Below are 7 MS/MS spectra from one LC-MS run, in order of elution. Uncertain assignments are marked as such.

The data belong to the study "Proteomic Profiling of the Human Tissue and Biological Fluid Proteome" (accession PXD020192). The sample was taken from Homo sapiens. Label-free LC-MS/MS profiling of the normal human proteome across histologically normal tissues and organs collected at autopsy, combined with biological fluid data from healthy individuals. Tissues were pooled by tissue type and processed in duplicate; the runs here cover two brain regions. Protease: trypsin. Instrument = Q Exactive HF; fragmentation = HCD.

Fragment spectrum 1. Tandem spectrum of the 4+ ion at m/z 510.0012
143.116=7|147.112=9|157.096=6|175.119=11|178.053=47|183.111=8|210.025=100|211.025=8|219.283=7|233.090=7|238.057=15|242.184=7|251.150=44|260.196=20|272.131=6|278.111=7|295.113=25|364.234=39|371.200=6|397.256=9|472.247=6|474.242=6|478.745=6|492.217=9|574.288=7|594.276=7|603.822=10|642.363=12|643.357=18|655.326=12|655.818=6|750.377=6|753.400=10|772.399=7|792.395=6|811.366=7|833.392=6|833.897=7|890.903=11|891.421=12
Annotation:
175.119: y1 +R
478.745: y8 2+
603.822: y10 2+ +HL
833.392: y14 2+
890.903: y15 2+ +D
594.276: y15 3+
157.096: b2 +VG
833.897: y14 2+ 13C
Shortlist:
- VGVDSDQEHLGVPENERR as its M+1 isotope	medium, 80%
Observed mass: 2035.976 Da (M+1 peak)

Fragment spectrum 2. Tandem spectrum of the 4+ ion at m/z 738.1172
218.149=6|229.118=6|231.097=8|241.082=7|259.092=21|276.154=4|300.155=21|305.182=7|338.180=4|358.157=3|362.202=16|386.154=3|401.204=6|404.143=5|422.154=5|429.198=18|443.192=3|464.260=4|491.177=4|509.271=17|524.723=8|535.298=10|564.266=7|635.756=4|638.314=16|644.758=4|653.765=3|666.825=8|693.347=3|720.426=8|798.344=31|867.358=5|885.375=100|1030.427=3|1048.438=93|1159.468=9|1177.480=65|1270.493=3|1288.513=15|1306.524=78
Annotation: no assignments
Shortlist: not identified
Observed mass: 2948.440 Da

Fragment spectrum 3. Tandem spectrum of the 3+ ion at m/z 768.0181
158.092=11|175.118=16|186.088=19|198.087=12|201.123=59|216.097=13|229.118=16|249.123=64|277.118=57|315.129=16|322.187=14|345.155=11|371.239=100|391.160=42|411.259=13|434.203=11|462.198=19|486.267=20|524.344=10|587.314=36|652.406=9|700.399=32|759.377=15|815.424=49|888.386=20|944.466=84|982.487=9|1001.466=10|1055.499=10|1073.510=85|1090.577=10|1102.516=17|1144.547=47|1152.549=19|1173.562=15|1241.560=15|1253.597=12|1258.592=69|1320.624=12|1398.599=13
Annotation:
982.487: y9
229.118: b2 +DL
1152.549: y11-H2O
201.123: a2
Shortlist:
- DLNSQADSLM[+57.0215]TSSAFDTSQVK	very low, 25%
- DLNSQAD[+57.0215]SLMTSSAFDTSQVK	very low, 5%
- [+57.0215]-DLNSQADSLMTSSAFDTSQVK	very low, 5%
Observed mass: 2301.032 Da

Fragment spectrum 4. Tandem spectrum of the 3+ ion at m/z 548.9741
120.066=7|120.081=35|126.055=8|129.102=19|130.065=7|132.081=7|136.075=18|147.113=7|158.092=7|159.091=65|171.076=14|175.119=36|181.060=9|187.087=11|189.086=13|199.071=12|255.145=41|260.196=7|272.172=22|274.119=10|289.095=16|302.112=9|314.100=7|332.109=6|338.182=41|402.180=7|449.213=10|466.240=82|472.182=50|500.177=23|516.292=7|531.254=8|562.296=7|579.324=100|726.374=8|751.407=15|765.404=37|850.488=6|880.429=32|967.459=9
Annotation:
175.119: y1 +R
272.172: y2 +P
751.407: y6
850.488: y7 +V
158.092: y1-NH3
255.145: y2-NH3
136.075: immonium Y
Shortlist:
- [+57.0215]-TPALVNAAVTYSKPR	very low, 35%
Observed mass: 1643.900 Da

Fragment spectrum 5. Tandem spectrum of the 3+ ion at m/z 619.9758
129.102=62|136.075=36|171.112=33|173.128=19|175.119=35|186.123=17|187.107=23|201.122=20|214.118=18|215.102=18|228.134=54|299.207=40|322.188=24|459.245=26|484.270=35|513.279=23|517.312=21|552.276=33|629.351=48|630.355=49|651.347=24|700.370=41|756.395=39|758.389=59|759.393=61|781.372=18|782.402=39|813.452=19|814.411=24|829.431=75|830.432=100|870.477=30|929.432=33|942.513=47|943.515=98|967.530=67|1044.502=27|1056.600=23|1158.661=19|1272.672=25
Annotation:
175.119: y1 +R
552.276: y4 +EFT
651.347: y5 +V
814.411: y6 +Y
929.432: y7 +D
513.279: b4
782.402: b7 +PTA
1044.502: b9 +FD
136.075: immonium Y
Shortlist:
- [+57.0215]-GRELPTAFDYVEFTR	low, 55%
- GRE[+57.0215]LPTAFDYVEFTR	very low, 20%
Observed mass: 1856.906 Da

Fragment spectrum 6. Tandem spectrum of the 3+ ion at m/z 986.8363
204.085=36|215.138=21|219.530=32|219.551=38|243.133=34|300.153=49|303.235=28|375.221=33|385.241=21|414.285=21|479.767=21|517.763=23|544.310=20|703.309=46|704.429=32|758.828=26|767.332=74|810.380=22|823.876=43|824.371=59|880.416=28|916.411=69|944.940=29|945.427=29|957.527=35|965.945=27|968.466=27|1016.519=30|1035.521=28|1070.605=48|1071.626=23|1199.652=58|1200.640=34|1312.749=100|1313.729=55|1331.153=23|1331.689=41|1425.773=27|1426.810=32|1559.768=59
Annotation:
375.221: y3 +DLK
957.527: y8
1070.605: y9 +L
1199.652: y10 +E
1312.749: y11 +L
703.309: b14 2+
767.332: b15 2+ +Q
823.876: b16 2+ +I
880.416: b17 2+ +L
944.940: b18 2+ +E
758.828: b15-NH3 2+
824.371: b16 2+ 13C
Shortlist:
- NPPSARN[+0.9840]GGHETDAQILELNQQLVDLK	medium, 65%
- N[+0.9840]PPSARNGGHETDAQILELNQQLVDLK	very low, 20%
Observed mass: 2957.487 Da

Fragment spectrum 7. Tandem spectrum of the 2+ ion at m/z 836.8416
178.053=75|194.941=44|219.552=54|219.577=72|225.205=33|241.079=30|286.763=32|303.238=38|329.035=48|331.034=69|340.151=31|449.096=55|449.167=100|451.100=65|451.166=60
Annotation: no assignments
Shortlist: unassigned
Observed mass: 1671.669 Da